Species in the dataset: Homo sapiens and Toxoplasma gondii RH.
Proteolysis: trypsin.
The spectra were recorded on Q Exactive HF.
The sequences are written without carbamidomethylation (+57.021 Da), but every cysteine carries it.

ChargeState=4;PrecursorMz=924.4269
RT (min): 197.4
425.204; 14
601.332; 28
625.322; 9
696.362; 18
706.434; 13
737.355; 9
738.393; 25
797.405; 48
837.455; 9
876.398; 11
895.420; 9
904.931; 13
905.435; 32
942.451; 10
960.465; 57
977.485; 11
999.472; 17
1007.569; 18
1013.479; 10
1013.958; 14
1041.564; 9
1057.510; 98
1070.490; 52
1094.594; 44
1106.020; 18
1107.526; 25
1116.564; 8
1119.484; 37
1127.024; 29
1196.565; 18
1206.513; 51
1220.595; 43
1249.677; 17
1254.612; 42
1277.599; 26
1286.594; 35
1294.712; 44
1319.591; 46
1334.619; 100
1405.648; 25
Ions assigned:
425.204  y3
625.322  y5
696.362  y6
797.405  y7
942.451  y8-H2O
960.465  y8
1013.479  b18-H2O^2+
1013.958  b18-NH3^2+
1070.490  b19-NH3^2+
1106.020  b20-NH3^2+
1107.526  y9
1254.612  y21^2+
1319.591  y11-NH3
Shortlist:
1. QFAEDSGPM(+15.99)AHPIRPETYIAMDNFYTATVYDK 0.50
2. QFAEDSGPMAHPIRPETYIAM(+15.99)DNFYTATVYDK 0.10
The peaks do not settle the modification site.